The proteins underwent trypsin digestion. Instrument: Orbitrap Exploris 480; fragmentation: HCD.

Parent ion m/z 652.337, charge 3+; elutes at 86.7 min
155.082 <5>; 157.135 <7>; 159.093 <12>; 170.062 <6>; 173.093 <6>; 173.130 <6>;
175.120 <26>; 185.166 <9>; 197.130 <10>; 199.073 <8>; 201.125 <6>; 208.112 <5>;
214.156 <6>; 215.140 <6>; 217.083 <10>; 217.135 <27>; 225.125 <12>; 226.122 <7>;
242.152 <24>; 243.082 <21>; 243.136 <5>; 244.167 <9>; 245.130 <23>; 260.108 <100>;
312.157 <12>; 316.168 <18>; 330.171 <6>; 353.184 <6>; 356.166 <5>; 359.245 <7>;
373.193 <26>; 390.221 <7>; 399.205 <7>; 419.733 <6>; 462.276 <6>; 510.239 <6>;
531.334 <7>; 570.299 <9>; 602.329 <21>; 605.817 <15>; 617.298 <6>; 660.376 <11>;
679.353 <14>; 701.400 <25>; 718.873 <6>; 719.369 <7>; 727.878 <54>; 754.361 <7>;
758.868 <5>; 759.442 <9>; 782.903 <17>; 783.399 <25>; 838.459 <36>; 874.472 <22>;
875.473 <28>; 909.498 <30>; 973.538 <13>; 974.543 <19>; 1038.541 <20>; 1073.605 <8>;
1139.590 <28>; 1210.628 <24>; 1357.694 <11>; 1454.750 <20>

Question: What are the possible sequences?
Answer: MQLQPFATEAHVNEALR (99%)

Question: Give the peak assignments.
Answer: y1 = 175.120, y3 = 359.245, y5 = 602.329, y6 = 701.400, y7 = 838.459, y7²⁺ = 419.733, y8 = 909.498, y9 = 1038.541, y10 = 1139.590, y10²⁺ = 570.299, y11 = 1210.628, y11²⁺ = 605.817, y12 = 1357.694, y12²⁺ = 679.353, y13 = 1454.750, y13²⁺ = 727.878, b2 = 260.108, b3 = 373.193, y13-H2O²⁺ = 718.873, y13-NH3²⁺ = 719.369, y14-H2O²⁺ = 782.903, y14-NH3²⁺ = 783.399, b2-NH3 = 243.082, b3-NH3 = 356.166, internal-AT-H2O = 155.082, internal-AT = 173.093, internal-QL-CO = 214.156, internal-PF-CO = 217.135, internal-QP = 226.122, internal-QL = 242.152, internal-PF = 245.130, internal-PFA = 316.168, internal-PFATEA = 617.298
Likely interfering peptide: ESIVDVEASVVR/2 at m/z 651.85, with b2 = 217.083, b3 = 330.171, y6 = 660.376, y7 = 759.442, y8 = 874.472, y9 = 973.538